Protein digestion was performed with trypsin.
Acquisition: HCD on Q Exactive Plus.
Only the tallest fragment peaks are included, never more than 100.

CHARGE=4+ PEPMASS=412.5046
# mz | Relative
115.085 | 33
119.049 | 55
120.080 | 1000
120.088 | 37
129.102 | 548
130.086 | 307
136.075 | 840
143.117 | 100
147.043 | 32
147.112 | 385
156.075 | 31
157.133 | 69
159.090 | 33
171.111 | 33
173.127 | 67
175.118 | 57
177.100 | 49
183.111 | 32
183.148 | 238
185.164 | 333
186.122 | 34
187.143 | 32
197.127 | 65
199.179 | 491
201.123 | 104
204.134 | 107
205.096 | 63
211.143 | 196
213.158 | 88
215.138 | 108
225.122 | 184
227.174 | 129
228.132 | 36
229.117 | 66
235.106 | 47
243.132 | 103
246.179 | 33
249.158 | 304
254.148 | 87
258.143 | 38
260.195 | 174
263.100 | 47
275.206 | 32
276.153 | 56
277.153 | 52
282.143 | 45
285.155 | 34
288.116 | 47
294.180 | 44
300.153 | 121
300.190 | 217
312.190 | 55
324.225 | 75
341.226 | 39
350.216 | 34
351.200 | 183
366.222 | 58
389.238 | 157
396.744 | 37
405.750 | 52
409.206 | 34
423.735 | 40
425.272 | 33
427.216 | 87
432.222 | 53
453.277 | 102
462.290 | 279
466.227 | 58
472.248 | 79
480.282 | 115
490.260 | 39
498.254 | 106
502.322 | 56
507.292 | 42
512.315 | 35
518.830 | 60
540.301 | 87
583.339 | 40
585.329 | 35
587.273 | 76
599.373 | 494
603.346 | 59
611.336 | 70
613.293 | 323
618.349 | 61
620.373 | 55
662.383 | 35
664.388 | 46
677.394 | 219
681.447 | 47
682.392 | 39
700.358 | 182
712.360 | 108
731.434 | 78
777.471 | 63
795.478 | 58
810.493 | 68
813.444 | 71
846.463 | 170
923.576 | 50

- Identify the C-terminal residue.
  That is lysine (K).

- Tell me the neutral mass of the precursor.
  Taking the proton mass 1.00728 off the m/z and then multiplying by 4 gives 1645.989 Da.

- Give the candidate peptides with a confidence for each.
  {"IPITDALLELRHKK": "99%"}

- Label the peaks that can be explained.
  129.102 → y1-H2O
147.112 → y1
130.086 → y1-NH3
462.290 → y7 2+
183.148 → a2
211.143 → b2
453.277 → y7-H2O 2+
540.301 → b5
324.225 → b3
611.336 → b6
810.493 → y6
518.830 → y8 2+
603.346 → y10-NH3 2+
405.750 → y6 2+
923.576 → y7
681.447 → y5
583.339 → a6
341.226 → y5 2+
396.744 → y6-H2O 2+
662.383 → y11 2+
425.272 → b4
275.206 → y2

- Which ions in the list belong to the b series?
  b2, b3, b4, b5 and b6.

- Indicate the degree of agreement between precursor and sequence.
  m/z (calc) = 412.5043; error = +0.8 ppm.

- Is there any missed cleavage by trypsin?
  The chain stayed uncut after R11 and K13, which makes 2.

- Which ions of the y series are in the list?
  y1, y2, y5, y6, y7, y8 and y11.